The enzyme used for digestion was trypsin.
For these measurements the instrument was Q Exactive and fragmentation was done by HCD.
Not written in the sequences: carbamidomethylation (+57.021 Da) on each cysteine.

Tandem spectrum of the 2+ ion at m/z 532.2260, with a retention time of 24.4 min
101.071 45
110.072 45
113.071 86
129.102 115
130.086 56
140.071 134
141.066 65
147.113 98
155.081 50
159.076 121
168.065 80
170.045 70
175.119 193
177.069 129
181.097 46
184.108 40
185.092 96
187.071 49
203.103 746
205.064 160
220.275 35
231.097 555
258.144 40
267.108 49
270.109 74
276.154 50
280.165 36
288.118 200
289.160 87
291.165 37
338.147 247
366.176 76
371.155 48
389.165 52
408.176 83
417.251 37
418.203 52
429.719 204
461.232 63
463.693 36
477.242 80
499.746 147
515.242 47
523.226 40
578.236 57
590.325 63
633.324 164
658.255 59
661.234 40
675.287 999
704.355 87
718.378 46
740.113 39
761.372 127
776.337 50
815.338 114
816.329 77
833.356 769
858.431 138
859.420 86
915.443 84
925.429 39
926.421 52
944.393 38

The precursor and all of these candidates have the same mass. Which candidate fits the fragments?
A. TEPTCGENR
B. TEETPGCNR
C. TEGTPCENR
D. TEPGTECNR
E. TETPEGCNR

Chosen: C (TEGTPCENR). b and y ions that find a matching peak: 5 for A, 4 for B, 11 for C, 5 for D and 4 for E.

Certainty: 99%
Assigned peaks: 141.066 GT-H2O internal; 159.076 GT internal; 175.119 y1; 187.071 EG internal; 203.103 a2; 231.097 b2; 270.109 b3-H2O; 288.118 b3; 289.160 y2; 338.147 y5(2+); 371.155 b4-H2O; 389.165 b4; 408.176 y7-H2O(2+); 418.203 y3; 523.226 precursor-H2O(2+); 578.236 y4; 658.255 y5-NH3; 675.287 y5; 776.337 y6; 815.338 y7-H2O; 816.329 y7-NH3; 833.356 y7; 944.393 y8-H2O